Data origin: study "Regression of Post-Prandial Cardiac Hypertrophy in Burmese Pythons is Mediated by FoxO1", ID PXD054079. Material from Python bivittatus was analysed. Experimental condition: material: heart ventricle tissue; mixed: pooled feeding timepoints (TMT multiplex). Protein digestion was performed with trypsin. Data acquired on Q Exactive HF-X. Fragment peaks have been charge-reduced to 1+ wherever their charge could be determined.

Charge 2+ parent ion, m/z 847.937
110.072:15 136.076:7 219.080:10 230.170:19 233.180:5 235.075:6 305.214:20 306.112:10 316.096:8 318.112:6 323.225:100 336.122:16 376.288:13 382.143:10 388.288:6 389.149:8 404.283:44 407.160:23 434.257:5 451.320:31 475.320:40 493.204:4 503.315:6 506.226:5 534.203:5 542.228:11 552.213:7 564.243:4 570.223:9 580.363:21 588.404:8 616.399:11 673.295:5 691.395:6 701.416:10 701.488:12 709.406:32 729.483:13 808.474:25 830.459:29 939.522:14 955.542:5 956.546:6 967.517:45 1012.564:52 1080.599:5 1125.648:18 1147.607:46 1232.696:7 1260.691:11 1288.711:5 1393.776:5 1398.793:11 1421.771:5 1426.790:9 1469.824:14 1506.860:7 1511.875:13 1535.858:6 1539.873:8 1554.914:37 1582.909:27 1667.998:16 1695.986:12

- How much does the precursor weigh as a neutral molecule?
  In daltons, 1693.859, from (m/z − 1.00728) × 2.

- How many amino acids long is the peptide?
  12 amino acid residues.

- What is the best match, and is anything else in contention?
  TSM[+15.9949]AYIGFVEEK[+304.2071] (secure)

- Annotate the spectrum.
  y6 = 1012.564 | y3 = 709.406 | y1 = 451.320 | y4 = 808.474 | b4 = 407.160 | y2 = 580.363 | tag ion = 305.214 | y7 = 1125.648 | b3 = 336.122 | a5 = 542.228 | int. M[+15.9949]AY = 382.143 | int. SM[+15.9949]A = 306.112 | b5 = 570.223 | b4-18 = 389.149 | immonium Y = 136.076 | b5-18 = 552.213 | y3-18 = 691.395 | b3-18 = 318.112 | b5-64 = 506.226 | y5 = 955.542 | y8 = 1288.711